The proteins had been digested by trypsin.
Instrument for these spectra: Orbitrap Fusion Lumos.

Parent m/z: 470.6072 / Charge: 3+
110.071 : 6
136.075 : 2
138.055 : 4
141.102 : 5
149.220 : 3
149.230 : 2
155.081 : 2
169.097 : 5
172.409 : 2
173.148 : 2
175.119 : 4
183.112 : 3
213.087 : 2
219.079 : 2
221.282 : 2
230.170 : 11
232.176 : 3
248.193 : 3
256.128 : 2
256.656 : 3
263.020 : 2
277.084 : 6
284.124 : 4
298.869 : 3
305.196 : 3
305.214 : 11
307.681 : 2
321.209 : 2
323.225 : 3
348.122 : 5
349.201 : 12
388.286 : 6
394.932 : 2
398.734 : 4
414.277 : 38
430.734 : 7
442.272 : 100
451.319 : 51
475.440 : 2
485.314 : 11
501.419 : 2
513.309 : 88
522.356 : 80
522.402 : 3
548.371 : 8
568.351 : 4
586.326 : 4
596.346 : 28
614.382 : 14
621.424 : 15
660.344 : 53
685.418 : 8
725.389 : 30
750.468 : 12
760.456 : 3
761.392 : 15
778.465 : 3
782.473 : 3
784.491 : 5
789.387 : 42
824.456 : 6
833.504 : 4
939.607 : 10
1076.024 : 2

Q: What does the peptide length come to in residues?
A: The peptide is 7 residues long.

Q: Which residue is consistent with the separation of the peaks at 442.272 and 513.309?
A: gap=71.037; residue=alanine (A); residue mass=71.037

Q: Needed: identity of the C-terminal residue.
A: Residue: lysine (K).

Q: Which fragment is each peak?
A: 451.319 y1 +K(+304.21) | 522.356 y2 +A | 621.424 y3 +V | 750.468 y4 +E | 442.272 b1 +(+304.21)-H | 513.309 b2 +A | 660.344 b3 +M(+15.99) | 789.387 b4 +E | 833.504 y5-64 | 596.346 b3-64 | 725.389 b4-64 | 824.456 b5-64 | 414.277 a1 | 485.314 a2 | 761.392 a4 | 219.079 internal AM(+15.99) | 277.084 internal M(+15.99)E | 348.122 internal AM(+15.99)E | 110.071 imm H | 305.214 tag ion

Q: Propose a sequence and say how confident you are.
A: (+304.21)-HAM(+15.99)EVAK(+304.21) (almost certain, 99%)

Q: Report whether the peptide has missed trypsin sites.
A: None present.

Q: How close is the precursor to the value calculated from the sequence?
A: Taking 470.6071 as the calculated m/z, the error equals +0.3 ppm.

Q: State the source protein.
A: Nebulin (Neb, A0A571BF58), residues 6472 to 6478 (not unique: other genes encoding it, 1).